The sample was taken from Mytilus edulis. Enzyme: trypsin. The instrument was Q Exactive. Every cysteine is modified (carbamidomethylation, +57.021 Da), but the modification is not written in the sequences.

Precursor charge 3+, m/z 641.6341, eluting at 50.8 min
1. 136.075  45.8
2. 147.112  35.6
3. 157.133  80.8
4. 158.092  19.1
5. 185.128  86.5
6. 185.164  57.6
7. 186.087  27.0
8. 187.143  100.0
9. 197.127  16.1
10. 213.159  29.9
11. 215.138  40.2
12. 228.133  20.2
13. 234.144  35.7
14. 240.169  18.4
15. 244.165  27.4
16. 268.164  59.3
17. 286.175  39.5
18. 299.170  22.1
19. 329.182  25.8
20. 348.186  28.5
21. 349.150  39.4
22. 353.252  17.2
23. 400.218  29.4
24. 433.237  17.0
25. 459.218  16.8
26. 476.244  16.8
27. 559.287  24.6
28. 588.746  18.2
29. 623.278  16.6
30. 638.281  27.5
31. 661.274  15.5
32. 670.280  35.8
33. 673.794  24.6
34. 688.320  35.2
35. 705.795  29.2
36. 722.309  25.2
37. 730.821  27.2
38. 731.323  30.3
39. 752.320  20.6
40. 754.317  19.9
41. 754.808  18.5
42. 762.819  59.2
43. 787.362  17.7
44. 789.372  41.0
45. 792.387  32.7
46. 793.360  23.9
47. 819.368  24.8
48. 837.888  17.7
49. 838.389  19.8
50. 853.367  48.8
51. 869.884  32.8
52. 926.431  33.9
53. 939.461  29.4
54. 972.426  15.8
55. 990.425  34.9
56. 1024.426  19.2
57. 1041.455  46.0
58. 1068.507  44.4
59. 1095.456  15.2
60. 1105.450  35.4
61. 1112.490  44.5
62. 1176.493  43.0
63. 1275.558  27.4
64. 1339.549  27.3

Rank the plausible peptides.
LATLNAYADHTEM[+15.9949]QNSK [secure, 99%]

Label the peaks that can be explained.
imm. Y 136.075
y1 147.112
a2 157.133
NA-CO internal 158.092
b2 185.128
NA internal 186.087
TL-CO internal 187.143
TL-H2O internal 197.127
TL internal 215.138
LN internal 228.133
y2 234.144
b3-H2O 268.164
b3 286.175
LNA internal 299.170
TLN internal 329.182
y3 348.186
NAY internal 349.150
ATLN internal 400.218
y4-NH3 459.218
y4 476.244
y10^2 588.746
y5 623.278
y11-CH4SO^2 638.281
y11-H2O^2 661.274
y11^2 670.280
y12-CH4SO^2 673.794
y6-CH4SO 688.320
y12^2 705.795
y13-CH4SO^2 730.821
y13-CH4SO^2 iso1 731.323
y6 752.320
y13^2 762.819
y14-CH4SO^2 787.362
y7-CH4SO 789.372
y14^2 819.368
y15-CH4SO^2 837.888
y15-CH4SO^2 iso1 838.389
y7 853.367
y15^2 869.884
y8-CH4SO 926.431
y8 990.425
y9-CH4SO 1041.455
y9 1105.450
y10-CH4SO 1112.490
y10 1176.493
y11-CH4SO 1275.558
y11 1339.549

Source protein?
Uncharacterized protein (MEDL_41114, A0A8S3TCP7), residues 279 to 295.

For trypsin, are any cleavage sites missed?
The peptide contains none.

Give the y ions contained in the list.
y1, y2, y3, y4, y5, y6, y7, y8, y9, y10, y11, y12, y13, y14 and y15.